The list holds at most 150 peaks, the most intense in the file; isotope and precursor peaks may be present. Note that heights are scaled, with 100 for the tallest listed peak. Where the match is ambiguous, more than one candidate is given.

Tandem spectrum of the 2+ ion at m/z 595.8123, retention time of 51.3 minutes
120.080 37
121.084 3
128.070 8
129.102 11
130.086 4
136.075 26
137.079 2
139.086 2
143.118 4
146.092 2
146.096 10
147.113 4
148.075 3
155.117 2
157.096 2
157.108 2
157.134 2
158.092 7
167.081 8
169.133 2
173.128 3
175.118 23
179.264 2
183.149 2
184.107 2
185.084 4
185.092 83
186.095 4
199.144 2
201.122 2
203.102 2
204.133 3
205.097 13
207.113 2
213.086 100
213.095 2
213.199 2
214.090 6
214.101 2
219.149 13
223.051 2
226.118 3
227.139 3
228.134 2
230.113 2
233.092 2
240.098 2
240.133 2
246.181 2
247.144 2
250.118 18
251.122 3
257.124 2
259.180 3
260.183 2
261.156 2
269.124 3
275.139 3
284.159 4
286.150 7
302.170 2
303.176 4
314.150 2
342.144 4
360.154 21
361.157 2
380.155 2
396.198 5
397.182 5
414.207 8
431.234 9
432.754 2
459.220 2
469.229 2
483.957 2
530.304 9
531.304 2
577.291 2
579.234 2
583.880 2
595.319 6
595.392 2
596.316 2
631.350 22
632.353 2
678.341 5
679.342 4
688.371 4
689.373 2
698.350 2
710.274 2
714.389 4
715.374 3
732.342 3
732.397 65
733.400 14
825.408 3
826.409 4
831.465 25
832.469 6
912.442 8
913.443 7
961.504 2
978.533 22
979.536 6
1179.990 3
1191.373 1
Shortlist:
* [Delta:H(2)C(2)]-GEFVTTVQQR, 80%
Observed mass: 1189.610 Da
Interpreted peaks:
120.08 imm(F)
121.08 imm(F) isotope
157.11 y1-H2O
158.09 y1-NH3
173.13 int(VT-CO)
175.12 y1
185.09 a2
186.10 a2 isotope
201.12 int(VT)
203.10 int(TT)
213.09 b2
214.09 b2 isotope
219.15 int(FV-CO)
228.13 int(VQ)
247.14 int(FV)
257.12 int(QQ)
284.16 int(VTT-H2O)
286.15 y2-NH3
302.17 int(VTT)
303.18 y2
342.14 b3-H2O
360.15 b3
361.16 b3 isotope
414.21 y3-NH3
431.23 y3
459.22 b4
530.30 y4
531.30 y4 isotope
631.35 y5
632.35 y5 isotope
714.39 y6-H2O
715.37 y6-NH3
732.40 y6
733.40 y6 isotope
831.47 y7
832.47 y7 isotope
961.50 y8-NH3
978.53 y8
979.54 y8 isotope

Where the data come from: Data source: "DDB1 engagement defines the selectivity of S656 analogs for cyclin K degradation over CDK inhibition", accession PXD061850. This one is from Homo sapiens. Sample conditions: strain: OCI-AML5; material: cells. The protease here was trypsin. Mass spectrometer: Q Exactive HF. Fragmentation method: HCD.